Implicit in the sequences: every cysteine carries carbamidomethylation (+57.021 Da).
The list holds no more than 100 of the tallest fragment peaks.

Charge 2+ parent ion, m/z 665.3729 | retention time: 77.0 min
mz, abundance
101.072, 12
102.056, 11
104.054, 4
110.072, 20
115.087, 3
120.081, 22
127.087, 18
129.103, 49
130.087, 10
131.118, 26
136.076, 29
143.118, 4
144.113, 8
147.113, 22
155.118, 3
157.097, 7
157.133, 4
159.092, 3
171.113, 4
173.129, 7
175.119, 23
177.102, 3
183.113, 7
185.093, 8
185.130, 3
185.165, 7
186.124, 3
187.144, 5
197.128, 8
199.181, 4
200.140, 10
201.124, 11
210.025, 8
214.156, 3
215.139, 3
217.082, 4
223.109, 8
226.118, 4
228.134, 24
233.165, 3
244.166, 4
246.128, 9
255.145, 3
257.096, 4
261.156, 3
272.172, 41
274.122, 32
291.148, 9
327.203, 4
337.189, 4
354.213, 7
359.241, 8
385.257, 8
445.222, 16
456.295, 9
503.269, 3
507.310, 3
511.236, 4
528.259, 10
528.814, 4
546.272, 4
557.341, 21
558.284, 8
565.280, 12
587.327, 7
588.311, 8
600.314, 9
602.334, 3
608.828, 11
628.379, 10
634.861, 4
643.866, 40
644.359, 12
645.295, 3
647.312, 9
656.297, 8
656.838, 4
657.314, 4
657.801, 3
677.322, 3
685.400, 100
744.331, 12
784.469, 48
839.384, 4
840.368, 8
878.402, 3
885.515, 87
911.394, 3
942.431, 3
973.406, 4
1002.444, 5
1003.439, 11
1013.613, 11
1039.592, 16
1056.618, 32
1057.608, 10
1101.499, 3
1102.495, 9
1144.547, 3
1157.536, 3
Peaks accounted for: y1 = 175.12 | y2 = 272.17 | y3 = 385.26 | y4 = 456.30 | y5 = 557.34 | y6 = 628.38 | y7 = 685.40 | y8 = 784.47 | y9 = 885.52 | y10 = 1056.62 | y10++ = 528.81 | y11++ = 608.83 | b2 = 274.12 | b3 = 445.22 | b4 = 546.27 | y2-NH3 = 255.15 | y10-NH3 = 1039.59 | y11-NH3++ = 600.31 | b4-H2O = 528.26 | a2 = 246.13 | int VG-CO = 129.10 | int VG = 157.10 | int AL-CO = 157.13 | int TV-CO = 173.13 | int TV-H2O = 183.11 | int AL = 185.13 | int TV = 201.12 | int VGA = 228.13
Possible peptides:
1. LCK(carb)TVGATALPR (confidence 0.55)
2. (carb)-LCKTVGATALPR (confidence 0.40)
Source protein: T-complex protein 1 subunit theta (CCT8, P50990)
Residues: 324-335
Organism: Homo sapiens
Observed mass: 1328.731 Da

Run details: Source species: Homo sapiens. Experimental condition: material: glioblastoma cell line cells. Fragment ions were generated by HCD.